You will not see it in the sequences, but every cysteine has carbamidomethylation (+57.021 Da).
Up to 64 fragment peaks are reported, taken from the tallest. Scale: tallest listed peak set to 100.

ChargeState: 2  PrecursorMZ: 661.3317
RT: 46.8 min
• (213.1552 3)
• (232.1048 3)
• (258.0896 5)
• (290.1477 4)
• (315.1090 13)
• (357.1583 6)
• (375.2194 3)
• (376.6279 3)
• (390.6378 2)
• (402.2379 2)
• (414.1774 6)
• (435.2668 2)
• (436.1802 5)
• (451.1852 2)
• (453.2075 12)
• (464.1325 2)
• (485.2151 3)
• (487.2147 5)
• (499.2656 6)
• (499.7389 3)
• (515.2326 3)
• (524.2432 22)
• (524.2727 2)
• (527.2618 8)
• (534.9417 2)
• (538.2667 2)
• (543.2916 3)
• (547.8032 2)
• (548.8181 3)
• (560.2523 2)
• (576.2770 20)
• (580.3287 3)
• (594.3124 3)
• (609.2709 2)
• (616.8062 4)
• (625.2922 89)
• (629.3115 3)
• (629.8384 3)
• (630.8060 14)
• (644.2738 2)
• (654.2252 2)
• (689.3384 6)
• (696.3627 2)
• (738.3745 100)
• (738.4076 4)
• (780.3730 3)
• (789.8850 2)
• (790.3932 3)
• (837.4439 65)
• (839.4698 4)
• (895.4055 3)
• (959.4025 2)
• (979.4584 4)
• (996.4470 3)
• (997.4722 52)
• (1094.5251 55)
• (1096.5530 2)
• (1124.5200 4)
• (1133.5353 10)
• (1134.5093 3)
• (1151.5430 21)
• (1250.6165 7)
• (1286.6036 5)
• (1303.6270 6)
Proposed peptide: AVGPCVITAYDR, probability 0.99
Intensity explained: 77%; Order taken from the database: D11-R12
Peaks accounted for: 290.1477: y2, 453.2075: y3, 524.2432: y4, 625.2922: y5, 738.3745: y6, 837.4439: y7, 997.4722: y8, 1094.5251: y9, 1151.5430: y10, 576.2770: y10++, 1250.6165: y11, 485.2151: b5, 436.1802: y3-NH3, 979.4584: y8-H2O, 1133.5353: y10-H2O, 616.8062: y11-H2O++, 258.0896: int(PC), 315.1090: int(GPC), 357.1583: int(PCV), 414.1774: int(VGPC)

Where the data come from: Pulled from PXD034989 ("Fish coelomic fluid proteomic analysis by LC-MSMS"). Digestion protease: trypsin. Spectra from timsTOF Pro.